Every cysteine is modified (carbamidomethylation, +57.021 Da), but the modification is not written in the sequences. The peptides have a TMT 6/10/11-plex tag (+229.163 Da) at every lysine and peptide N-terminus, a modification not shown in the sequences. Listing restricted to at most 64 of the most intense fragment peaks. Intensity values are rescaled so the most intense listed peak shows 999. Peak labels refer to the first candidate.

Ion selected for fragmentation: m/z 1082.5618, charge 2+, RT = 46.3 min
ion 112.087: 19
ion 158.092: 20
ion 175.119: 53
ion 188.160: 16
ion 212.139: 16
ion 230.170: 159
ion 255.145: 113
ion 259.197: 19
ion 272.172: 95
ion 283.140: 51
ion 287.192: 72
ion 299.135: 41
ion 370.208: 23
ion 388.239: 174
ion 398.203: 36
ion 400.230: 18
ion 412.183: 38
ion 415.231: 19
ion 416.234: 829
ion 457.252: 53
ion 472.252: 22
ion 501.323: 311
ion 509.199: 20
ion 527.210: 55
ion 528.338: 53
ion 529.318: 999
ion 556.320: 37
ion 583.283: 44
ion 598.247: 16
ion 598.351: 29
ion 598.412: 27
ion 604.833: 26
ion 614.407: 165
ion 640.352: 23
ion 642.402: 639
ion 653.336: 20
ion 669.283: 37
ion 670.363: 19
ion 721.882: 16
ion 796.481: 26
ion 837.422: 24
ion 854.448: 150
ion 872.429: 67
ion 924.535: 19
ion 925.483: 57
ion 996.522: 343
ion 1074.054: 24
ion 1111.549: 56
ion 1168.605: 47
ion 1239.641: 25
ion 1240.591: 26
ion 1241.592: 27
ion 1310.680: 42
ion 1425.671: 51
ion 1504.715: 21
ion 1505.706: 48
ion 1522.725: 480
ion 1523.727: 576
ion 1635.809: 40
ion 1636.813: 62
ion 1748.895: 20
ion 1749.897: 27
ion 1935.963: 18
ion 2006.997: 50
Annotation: 175.12 [y1]; 272.17 [y2]; 400.23 [y3]; 457.25 [y4]; 556.32 [y5]; 670.36 [y6]; 854.45 [y8]; 925.48 [y9]; 996.52 [y10]; 1111.55 [y11]; 1240.59 [y12]; 1425.67 [y14]; 1522.73 [y15]; 1635.81 [y16]; 1748.90 [y17]; 287.19 [b1]; 416.23 [b2]; 529.32 [b3]; 642.40 [b4]; 796.48 [b6]; 924.54 [b7]; 1168.61 [b9]; 1239.64 [b10]; 1310.68 [b11]; 158.09 [y1-NH3]; 255.15 [y2-NH3]; 653.34 [y6-NH3]; 837.42 [y8-NH3]; 1504.72 [y15-H2O]; 1505.71 [y15-NH3]; 259.20 [a1]; 388.24 [a2]; 501.32 [a3]; 614.41 [a4]; 1074.05 [precursor-NH3++]; 283.14 [internal PGQ]; 299.14 [internal PSN]; 398.20 [internal PSNV]; 412.18 [internal PGQE]; 527.21 [internal PGQED]; 583.28 [internal PSNVGQ]; 598.25 [internal PGQEDA]; 112.09 [imm. R-NH3]; 230.17 [whole tag]; 1241.59 [y12 isotope]; 1523.73 [y15 isotope]; 1636.81 [y16 isotope]; 1749.90 [y17 isotope]
Top candidate: GEIIPGQEDAAPSNVGQPR (99%)
Modifications: only the fixed ones; Precursor mass error: -1.5 ppm; Explained intensity: 93%; Backbone bonds with an ion: 17 of 18; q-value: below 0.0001; From protein: Small ribosomal subunit protein uS3 (rpsC, Q31L13); Location: 208-226; Species: Synechococcus elongatus; Order not shown by the fragments: P12-S13

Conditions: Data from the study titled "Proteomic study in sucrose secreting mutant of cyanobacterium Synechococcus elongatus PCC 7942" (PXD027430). The sample material stems from Synechococcus elongatus PCC 7942 = FACHB-805. Sample details: strain: PCC 7942. Cleavage enzyme: trypsin. Spectra were acquired on Q Exactive HF.